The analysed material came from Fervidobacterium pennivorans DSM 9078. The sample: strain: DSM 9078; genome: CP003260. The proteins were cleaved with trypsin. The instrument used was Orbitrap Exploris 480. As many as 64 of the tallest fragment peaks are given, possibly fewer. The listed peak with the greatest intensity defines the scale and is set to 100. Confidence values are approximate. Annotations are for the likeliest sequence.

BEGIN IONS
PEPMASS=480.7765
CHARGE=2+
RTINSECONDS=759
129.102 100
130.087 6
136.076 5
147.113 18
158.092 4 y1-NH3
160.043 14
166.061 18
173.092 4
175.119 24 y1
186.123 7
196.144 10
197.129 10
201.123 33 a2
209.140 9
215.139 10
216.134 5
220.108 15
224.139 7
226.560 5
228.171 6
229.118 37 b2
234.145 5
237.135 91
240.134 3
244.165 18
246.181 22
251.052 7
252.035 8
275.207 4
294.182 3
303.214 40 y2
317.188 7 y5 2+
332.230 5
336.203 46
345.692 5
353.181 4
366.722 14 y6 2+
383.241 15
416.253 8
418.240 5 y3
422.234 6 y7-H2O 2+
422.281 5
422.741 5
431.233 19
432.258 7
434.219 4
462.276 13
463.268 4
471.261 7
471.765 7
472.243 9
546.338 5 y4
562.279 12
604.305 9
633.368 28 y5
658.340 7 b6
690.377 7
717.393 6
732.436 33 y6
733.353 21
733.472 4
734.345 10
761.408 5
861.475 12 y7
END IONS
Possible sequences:
#1 VEVSKDKR	0.99
Modifications: none
Chemical formula: C40H73N13O14
Precursor error: -1.6 ppm
Share of listed intensity explained: 28%
Bonds covered: 7 of 7
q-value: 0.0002
Source protein: Ribosome-binding factor A (rbfA, H9UA09)
Residues: 42-49
Species: Fervidobacterium pennivorans
Precursor neutral mass: 959.538 Da